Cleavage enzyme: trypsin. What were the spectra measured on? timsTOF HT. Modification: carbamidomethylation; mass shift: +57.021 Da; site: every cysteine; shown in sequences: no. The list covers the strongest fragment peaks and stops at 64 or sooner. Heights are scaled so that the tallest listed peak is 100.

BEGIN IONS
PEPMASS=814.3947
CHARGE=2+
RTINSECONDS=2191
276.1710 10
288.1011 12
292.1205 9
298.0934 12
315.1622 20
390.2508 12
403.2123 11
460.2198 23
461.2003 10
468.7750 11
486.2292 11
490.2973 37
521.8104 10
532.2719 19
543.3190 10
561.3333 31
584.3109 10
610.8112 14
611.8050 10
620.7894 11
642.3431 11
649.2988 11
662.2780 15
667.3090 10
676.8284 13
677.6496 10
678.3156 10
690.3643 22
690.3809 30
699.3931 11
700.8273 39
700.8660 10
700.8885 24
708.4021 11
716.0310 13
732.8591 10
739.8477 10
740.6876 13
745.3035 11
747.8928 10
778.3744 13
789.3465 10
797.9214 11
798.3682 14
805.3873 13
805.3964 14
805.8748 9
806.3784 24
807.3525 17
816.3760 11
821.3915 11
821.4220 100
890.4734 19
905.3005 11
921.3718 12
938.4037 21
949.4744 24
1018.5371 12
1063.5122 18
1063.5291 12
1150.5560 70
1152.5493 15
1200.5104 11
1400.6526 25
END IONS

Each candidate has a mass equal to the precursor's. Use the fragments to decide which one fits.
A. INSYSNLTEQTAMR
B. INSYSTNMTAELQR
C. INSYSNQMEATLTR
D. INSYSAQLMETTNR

C; INSYSNQMEATLTR. Counting the matched b and y ions gives 7 for A, 6 for B, 14 for C and 6 for D.

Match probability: 0.99
Annotated peaks:
ion	m/z
y2	276.1710
y4	490.2973
y5	561.3333
y6	690.3809
y7	821.4220
y8	949.4744
y9	1063.5122
y9^2+	532.2719
y10	1150.5560
y12	1400.6526
y12^2+	700.8273
b3	315.1622
b7	807.3525
b8	938.4037
y5-H2O	543.3190
b4-H2O	460.2198
b4-NH3	461.2003
b6-NH3	662.2780
b7-H2O	789.3465
b8-NH3	921.3718
parent-H2O^2+	805.3873
parent-NH3^2+	805.8748